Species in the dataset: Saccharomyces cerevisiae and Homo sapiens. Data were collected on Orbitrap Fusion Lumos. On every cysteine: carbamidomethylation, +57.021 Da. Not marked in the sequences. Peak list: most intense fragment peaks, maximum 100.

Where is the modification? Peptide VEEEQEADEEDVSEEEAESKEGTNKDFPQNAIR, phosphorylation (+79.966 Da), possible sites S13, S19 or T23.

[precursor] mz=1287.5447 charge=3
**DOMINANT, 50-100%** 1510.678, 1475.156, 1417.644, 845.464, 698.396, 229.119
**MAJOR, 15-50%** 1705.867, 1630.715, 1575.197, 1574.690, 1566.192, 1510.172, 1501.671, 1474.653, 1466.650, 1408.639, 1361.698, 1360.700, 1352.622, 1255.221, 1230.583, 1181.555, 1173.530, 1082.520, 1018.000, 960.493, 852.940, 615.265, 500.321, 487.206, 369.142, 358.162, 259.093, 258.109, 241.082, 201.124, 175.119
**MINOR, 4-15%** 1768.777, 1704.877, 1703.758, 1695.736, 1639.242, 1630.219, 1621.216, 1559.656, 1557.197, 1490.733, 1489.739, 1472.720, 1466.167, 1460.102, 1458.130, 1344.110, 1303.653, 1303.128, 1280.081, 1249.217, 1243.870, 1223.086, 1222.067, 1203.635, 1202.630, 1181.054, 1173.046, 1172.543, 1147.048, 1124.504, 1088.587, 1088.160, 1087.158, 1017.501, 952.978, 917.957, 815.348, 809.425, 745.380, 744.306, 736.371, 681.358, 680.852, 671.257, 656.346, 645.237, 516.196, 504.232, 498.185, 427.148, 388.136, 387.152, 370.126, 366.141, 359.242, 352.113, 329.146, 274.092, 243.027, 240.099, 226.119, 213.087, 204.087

S13 fits y15(2+) at 852.940, y17(2+) at 952.978 and y15 at 1704.877; the alternative, S19, fails to. y15(2+) at 852.940, y17(2+) at 952.978 and y12 at 1360.700 can be matched with the modification on S13, but not with it on T23. The modified residue is S13: VEEEQEADEEDVS[Phospho]EEEAESKEGTNKDFPQNAIR.

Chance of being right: 0.99
Annotation:
175.12: y1
201.12: a2
226.12: int(PQ)
229.12: b2
240.10: int(EQ-18)
241.08: int(EE-18)
258.11: int(EQ)
259.09: int(EE)
329.15: int(QEA)
358.16: b3
359.24: y3
369.14: int(EEQ-18)
370.13: int(EEE-18)
387.15: int(EEQ)
388.14: int(EEE)
487.21: b4
516.20: int(EEEQ)
615.27: b5
680.85: y12(2+)
698.40: y6
736.37: y13-18(2+)
744.31: b6
745.38: y13(2+)
809.43: y14(2+)
815.35: b7
845.46: y7
852.94: y15(2+)
952.98: y17(2+)
960.49: y8
1017.50: y18(2+)
1018.00: y18(2+)+i
1088.59: y9
1181.05: y21-98(2+)
1181.56: y21-98(2+)+i
1202.63: y10
1203.64: y10+i
1230.58: y22-98(2+)
1352.62: y24-98(2+)
1360.70: y12
1361.70: y12+i
1472.72: y13-17
1474.65: y26-98(2+)
1475.16: y26-98(2+)+i
1489.74: y13
1490.73: y13+i
1510.17: y27-98(2+)
1510.68: y27-98(2+)+i
1574.69: y28-98(2+)
1575.20: y28-98(2+)+i
1704.88: y15
1705.87: y15+i